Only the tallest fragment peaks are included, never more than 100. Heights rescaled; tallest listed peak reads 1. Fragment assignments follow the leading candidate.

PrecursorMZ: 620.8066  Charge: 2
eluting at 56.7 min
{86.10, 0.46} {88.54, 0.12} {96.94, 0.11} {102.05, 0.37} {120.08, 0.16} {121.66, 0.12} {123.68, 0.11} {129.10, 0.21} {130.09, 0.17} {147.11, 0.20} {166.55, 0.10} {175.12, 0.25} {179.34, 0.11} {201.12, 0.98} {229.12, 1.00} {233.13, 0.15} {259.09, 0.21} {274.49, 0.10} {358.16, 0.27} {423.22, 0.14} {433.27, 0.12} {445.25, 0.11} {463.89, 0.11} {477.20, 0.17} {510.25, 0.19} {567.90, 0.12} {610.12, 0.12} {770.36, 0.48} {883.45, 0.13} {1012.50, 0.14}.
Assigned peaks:
| m/z | ion |
|---|---|
| 86.10 | immonium L/I |
| 102.05 | immonium E |
| 120.08 | immonium F |
| 129.10 | y1-H2O |
| 130.09 | y1-NH3 |
| 147.11 | y1 |
| 201.12 | a2 |
| 229.12 | b2 |
| 259.09 | internal EE |
| 358.16 | b3 |
| 423.22 | y3 |
| 477.20 | internal PYSE |
| 510.25 | y4 |
| 770.36 | y6 |
| 883.45 | y7 |
| 1012.50 | y8 |
Assignment: VEELPYSEFK, 99%
Modified residues: none
Error: -3.0 ppm
Intensity explained: 75%
Backbone bonds with an ion: 6 of 9
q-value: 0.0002
From protein: ATP-dependent zinc metalloprotease FtsH (ftsH, A0A0K2GHB2)
Residues the ladder does not order: V1-E2, P5-Y6, E8-F9

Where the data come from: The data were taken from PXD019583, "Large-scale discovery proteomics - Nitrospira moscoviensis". This sample is of Nitrospira moscoviensis origin. Sample conditions: run type: fraction series; strain: M-1; genome: NZ_CP011801.1; material: cells; medium: NOB mineral salts medium with nitrite; setting: membrane bioreactor, steady state; extract: soluble protein fraction, high pH reversed-phase fractionated; fraction: high pH fraction 2. Enzymatic digestion was performed using trypsin. The data come from Q Exactive.